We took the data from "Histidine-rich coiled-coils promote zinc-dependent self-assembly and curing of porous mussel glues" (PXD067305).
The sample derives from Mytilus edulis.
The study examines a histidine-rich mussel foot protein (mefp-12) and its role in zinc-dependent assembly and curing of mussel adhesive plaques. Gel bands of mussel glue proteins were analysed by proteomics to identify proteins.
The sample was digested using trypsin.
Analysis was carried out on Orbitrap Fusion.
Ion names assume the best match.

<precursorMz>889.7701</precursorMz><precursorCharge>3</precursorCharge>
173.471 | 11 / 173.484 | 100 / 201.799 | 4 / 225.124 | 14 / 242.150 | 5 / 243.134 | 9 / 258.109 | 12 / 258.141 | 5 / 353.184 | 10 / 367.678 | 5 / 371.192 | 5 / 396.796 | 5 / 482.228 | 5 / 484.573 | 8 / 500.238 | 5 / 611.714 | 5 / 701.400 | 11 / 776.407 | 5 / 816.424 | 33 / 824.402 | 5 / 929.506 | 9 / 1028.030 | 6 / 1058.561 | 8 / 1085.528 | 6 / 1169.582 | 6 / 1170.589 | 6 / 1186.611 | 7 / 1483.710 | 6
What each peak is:
mz,ion
701.40,y8
816.42,y9
929.51,y10
1058.56,y11
1186.61,y12
243.13,b2
371.19,b3
500.24,b4
1169.58,y12-NH3
225.12,b2-H2O
353.18,b3-H2O
482.23,b4-H2O
242.15,int AGL
1170.59,y12-NH3+i
Best hit: (+27.99)-LTQENFDLQHQVQELDGANAGLAK
Certainty: 35%
Measured neutral mass: 2666.288 Da